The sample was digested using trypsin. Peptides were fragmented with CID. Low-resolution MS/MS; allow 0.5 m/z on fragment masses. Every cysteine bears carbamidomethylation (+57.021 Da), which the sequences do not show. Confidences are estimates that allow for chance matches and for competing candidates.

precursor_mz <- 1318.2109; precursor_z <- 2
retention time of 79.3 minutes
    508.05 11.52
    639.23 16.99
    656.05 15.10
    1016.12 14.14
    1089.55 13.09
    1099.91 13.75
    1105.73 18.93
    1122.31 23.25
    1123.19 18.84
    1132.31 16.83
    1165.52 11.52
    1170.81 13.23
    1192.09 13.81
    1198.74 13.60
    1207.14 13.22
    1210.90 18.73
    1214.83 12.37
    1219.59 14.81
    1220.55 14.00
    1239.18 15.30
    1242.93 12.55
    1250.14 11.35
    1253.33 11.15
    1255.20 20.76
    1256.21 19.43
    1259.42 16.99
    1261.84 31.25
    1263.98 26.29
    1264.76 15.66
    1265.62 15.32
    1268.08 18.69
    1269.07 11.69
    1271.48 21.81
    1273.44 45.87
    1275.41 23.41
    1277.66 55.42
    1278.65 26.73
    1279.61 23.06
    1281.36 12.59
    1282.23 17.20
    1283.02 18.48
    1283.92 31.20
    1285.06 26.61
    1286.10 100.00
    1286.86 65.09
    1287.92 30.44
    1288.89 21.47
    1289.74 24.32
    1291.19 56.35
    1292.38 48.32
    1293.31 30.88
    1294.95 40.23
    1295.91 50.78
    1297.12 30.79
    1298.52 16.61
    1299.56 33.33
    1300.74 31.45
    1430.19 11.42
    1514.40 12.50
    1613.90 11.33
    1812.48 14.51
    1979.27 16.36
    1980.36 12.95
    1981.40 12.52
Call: [Gln->pyro-Glu]-QTITVLALNNAAM[Oxidation]GSLTSGHPLSVIK
ID confidence: 0.60
Lower-ranked matches: -
Measured neutral mass: 2634.407 Da
Annotated peaks:
1295.91,y13
639.23,b6
1165.52,a12